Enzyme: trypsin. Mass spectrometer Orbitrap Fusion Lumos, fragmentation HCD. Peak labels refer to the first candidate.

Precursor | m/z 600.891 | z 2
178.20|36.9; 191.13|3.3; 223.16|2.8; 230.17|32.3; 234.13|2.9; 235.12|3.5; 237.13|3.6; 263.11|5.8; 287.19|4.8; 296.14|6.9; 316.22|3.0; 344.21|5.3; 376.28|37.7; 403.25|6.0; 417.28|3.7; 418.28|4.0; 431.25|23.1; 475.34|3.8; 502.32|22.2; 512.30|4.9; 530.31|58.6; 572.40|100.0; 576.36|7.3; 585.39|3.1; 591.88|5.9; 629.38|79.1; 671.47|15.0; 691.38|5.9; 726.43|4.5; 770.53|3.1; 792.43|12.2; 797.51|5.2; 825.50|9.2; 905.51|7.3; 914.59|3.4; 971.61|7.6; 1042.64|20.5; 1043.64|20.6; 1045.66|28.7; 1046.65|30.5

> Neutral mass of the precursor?
Subtract 1.00728 from the m/z and multiply the result by 2: 1199.767 Da.

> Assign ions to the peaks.
230.17 = whole tag, 287.19 = b1, 316.22 = a2, 344.21 = b2, 376.28 = y1, 403.25 = a3, 431.25 = b3, 475.34 = y2, 502.32 = a4, 512.30 = b4-18, 530.31 = b4, 572.40 = y3, 591.88 = prec-18^2, 629.38 = b5, 671.47 = y4, 726.43 = b6, 770.53 = y5, 797.51 = a7, 825.50 = b7, 914.59 = y7

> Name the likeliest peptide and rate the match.
(+229.16)-GGSVVPVK(+229.16)
Confidence in the match: firm, 99%

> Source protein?
Neutral alpha-glucosidase C (Ganc, Q8BVW0), residues 759 to 766.

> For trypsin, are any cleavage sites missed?
Missed sites: 0.